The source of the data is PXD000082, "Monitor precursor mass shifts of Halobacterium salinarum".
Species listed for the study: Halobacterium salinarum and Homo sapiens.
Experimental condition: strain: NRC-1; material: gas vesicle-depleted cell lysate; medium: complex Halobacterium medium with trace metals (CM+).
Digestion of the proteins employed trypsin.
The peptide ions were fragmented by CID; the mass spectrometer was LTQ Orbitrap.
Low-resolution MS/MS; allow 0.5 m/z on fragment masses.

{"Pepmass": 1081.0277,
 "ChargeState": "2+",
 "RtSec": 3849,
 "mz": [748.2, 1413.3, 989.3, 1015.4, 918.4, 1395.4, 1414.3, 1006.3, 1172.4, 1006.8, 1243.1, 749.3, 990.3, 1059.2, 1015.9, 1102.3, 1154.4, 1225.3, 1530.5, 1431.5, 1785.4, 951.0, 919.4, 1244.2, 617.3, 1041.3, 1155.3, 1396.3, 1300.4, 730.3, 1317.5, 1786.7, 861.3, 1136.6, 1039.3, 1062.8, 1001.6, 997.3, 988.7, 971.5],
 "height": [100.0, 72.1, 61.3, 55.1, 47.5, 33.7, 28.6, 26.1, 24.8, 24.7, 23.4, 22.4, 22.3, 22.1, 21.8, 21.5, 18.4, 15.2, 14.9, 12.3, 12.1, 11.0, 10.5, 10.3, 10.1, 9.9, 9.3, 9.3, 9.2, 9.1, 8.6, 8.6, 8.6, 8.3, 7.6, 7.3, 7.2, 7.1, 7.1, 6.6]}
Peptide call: DSVDTLVDDVIAGLKDEDEL
Est. probability: 0.99
Other candidates: none
Explained intensity: 82%; Backbone bonds with an ion: 10 of 19; Peptide ends: one end was not made by the enzyme
Interpreted peaks: {"b7": 730.3, "y6": 748.2, "y6 13C": 749.3, "y7": 861.3, "y8": 918.4, "y8 13C": 919.4, "b18++": 951.0, "y9": 989.3, "y9 13C": 990.3, "b19++": 1015.4, "b10-H2O": 1041.3, "b10": 1059.2, "y10": 1102.3, "b11-H2O": 1154.4, "b11-H2O 13C": 1155.3, "b11": 1172.4, "b12-H2O": 1225.3, "b12": 1243.1, "b12 13C": 1244.2, "b13": 1300.4, "b14-H2O": 1395.4, "b14-H2O 13C": 1396.3, "b14": 1413.3, "b14 13C": 1414.3, "y13": 1431.5, "y14": 1530.5, "b17": 1785.4}